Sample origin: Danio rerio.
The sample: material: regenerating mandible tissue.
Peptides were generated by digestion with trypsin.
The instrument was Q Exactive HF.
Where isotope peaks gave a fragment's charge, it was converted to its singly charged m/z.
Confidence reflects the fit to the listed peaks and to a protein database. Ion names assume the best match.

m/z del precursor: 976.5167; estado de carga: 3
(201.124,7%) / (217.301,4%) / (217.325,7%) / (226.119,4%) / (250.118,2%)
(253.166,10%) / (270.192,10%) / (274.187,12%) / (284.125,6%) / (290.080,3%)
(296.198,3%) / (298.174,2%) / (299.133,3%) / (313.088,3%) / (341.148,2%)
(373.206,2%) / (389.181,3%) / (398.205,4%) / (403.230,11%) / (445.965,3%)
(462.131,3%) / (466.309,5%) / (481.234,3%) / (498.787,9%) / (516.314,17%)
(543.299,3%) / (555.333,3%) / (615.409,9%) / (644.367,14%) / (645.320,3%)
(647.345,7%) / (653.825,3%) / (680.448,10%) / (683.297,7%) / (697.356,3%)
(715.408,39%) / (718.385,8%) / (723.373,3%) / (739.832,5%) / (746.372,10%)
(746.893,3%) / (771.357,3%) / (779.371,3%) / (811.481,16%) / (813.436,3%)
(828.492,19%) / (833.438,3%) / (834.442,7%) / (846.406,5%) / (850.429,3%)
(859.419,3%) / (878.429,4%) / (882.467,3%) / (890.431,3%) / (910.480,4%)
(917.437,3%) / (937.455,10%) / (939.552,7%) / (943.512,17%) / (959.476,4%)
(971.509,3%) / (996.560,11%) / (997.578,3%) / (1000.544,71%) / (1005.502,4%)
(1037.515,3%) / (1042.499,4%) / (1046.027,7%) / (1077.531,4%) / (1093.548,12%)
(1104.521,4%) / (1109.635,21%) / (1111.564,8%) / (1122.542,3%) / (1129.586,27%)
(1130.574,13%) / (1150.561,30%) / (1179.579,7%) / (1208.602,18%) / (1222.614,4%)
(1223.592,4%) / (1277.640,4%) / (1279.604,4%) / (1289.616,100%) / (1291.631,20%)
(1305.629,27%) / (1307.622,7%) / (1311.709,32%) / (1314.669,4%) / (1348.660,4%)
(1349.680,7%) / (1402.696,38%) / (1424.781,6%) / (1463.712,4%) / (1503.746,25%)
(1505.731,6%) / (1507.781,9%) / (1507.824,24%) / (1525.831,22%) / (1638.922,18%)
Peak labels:
274.187,y2+
403.230,y3+
516.314,y4+
644.367,y5+
715.408,y6+
828.492,y7+
943.512,y8+
1000.544,y9+
1129.586,y10+
1289.616,y11+
645.320,y11++
1402.696,y12+
1503.746,y13+
270.192,b2+
466.309,b4+
680.448,b6+
811.481,b7+
939.552,b8+
996.560,b9+
498.787,b9++
1109.635,b10+
555.333,b10++
1311.709,b12+
1424.781,b13+
1525.831,b14+
1638.922,b15+
1111.564,y10-H2O+
1222.614,y22-H2O++
253.166,b2-NH3+
647.345,b12-H2O++
1507.824,b14-H2O+
201.124,internal VT
290.080,internal C[+57.0215]E
298.174,internal PVT
462.131,internal C[+57.0215]EGD
Shortlist: {"LRPVTLMQGLSDLTIC[+57.0215]EGDIAQLEVR": "99%"}
Modified residues: carbamidomethylation on C16
Molecular formula: C125H215N35O41S2
Mass error: +0.9 ppm
Explained intensity: 62%
Backbone bonds with an ion: 20 of 25
Stretches of unproven order: L1-R2, P3-V4, T5-L6, S11-D12, V25-R26